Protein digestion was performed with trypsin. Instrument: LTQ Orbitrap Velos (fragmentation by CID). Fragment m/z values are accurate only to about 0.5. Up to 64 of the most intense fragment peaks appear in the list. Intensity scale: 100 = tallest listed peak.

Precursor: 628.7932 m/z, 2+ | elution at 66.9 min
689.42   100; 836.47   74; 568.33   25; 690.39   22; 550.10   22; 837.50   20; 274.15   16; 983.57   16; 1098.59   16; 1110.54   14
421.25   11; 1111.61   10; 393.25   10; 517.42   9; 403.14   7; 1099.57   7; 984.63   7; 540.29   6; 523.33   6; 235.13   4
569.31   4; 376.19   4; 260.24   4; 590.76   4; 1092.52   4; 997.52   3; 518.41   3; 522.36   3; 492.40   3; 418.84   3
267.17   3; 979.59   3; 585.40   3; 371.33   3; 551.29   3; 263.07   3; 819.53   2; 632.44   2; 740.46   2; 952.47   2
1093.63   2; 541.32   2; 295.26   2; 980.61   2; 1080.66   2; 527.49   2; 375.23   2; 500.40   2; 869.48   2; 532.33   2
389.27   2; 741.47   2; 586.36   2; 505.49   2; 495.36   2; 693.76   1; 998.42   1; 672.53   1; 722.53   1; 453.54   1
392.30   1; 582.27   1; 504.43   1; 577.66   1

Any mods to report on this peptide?
No, there is none to report.

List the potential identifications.
SADFFGDQEIK, 99%

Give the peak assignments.
260.24 -> y2; 274.15 -> b3; 371.33 -> y3-H2O; 389.27 -> y3; 393.25 -> a4; 403.14 -> b4-H2O; 418.84 -> y7^2+; 421.25 -> b4; 492.40 -> y8^2+; 517.42 -> y4; 518.41 -> y4 13C; 540.29 -> a5; 550.10 -> y9^2+; 568.33 -> b5; 569.31 -> b5 13C; 585.40 -> y10^2+; 632.44 -> y5; 689.42 -> y6; 690.39 -> y6 13C; 740.46 -> b7; 819.53 -> y7-NH3; 836.47 -> y7; 837.50 -> y7 13C; 979.59 -> b9-H2O; 980.61 -> b9-H2O 13C; 983.57 -> y8; 984.63 -> y8 13C; 997.52 -> b9; 998.42 -> b9 13C; 1092.52 -> b10-H2O; 1093.63 -> b10-H2O 13C; 1098.59 -> y9; 1099.57 -> y9 13C; 1110.54 -> b10; 1111.61 -> b10 13C

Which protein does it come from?
DNA-directed RNA polymerase subunit alpha (rpoA, Q601I9, Mesomycoplasma hyopneumoniae), residues 250 to 260.